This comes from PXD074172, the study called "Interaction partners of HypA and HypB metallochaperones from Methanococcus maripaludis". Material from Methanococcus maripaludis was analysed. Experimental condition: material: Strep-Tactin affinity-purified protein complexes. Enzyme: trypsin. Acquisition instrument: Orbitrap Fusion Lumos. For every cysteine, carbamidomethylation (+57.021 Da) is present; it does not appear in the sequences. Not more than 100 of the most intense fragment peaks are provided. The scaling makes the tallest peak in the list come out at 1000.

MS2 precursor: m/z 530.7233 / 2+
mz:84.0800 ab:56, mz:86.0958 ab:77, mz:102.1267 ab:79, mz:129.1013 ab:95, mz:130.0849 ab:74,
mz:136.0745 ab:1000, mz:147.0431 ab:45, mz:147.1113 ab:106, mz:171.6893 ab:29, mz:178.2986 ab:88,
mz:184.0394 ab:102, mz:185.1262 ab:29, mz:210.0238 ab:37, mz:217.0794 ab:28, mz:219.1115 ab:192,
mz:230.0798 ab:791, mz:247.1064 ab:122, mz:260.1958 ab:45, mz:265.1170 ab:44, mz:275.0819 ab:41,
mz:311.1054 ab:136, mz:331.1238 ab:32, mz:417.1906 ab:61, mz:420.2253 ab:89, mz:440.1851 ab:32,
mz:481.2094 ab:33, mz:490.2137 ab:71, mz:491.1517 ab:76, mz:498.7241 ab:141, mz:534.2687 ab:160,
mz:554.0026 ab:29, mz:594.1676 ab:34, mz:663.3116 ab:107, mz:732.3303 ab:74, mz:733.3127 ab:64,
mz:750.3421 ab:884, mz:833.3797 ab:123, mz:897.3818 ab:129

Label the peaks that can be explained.
147.1113	y1
260.1958	y2
420.2253	y3
534.2687	y4
663.3116	y5
750.3421	y6
897.3818	y7
311.1054	b2
129.1013	y1-18
130.0849	y1-17
732.3303	y6-18
733.3127	y6-17
833.3797	y7-64
440.1851	y7-18(2+)
247.1064	b2-64
498.7241	precursor-64(2+)
217.0794	int SE
275.0819	int NC
331.1238	int SEN
491.1517	int SENC
84.0800	Imm-K-17
86.0958	Imm-L/I
136.0745	Imm-Y

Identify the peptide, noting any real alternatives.
YM[Oxidation]SENCLK
Reliability: 0.99

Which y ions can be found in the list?
y1, y2, y3, y4, y5, y6 and y7.